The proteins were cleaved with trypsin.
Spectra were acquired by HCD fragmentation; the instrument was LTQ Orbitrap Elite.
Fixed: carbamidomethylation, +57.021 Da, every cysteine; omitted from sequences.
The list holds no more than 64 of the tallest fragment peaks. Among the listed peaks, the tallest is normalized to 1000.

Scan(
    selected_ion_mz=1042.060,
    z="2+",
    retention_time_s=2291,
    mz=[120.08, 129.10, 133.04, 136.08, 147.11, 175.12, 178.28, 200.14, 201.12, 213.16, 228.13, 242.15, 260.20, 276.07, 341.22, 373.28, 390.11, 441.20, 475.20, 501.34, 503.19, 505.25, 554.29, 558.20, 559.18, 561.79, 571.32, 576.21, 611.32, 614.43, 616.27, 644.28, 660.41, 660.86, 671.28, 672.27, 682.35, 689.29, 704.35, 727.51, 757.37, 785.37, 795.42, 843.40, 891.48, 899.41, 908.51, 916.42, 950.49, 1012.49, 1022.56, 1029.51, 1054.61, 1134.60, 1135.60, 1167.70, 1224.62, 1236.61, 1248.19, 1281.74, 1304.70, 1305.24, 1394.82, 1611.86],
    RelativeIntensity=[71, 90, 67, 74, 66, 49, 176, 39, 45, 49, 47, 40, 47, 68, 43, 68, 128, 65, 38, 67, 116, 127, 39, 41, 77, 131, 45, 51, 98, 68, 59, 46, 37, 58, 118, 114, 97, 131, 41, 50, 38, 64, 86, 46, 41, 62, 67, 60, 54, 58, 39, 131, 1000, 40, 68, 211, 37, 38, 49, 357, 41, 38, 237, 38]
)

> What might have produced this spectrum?
SVCDNLLNIPDDILQLLK
Match confidence: 0.99

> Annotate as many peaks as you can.
y1-H2O at 129.10 | C(cam) immonium at 133.04 | y1 at 147.11 | internal NL-CO at 200.14 | internal NL at 228.13 | internal LQ at 242.15 | y2 at 260.20 | internal CD at 276.07 | internal NLL at 341.22 | y3 at 373.28 | internal CDN at 390.11 | internal IPDD at 441.20 | y4 at 501.34 | internal CDNL at 503.19 | internal PDDIL at 554.29 | b5-H2O at 558.20 | b5-NH3 at 559.18 | b5 at 576.21 | y5 at 614.43 | b6-H2O at 671.28 | b6-NH3 at 672.27 | internal PDDILQ at 682.35 | b6 at 689.29 | y6 at 727.51 | b8 at 916.42 | b9-NH3 at 1012.49 | b9 at 1029.51 | y9 at 1054.61 | y10 at 1167.70 | y11 at 1281.74 | y12 at 1394.82

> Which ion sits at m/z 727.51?
m/z 727.51 is assigned as y6, that is, the last 6 residues (ILQLLK), charge 1+.

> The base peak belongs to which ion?
mz=1054.61; ion=y9; description=the last 9 residues (PDDILQLLK), charge 1+

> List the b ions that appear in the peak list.
b5, b6, b8 and b9.

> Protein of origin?
Dipeptidase 3 (Dpep3, Q9DA79), residues 292 to 309.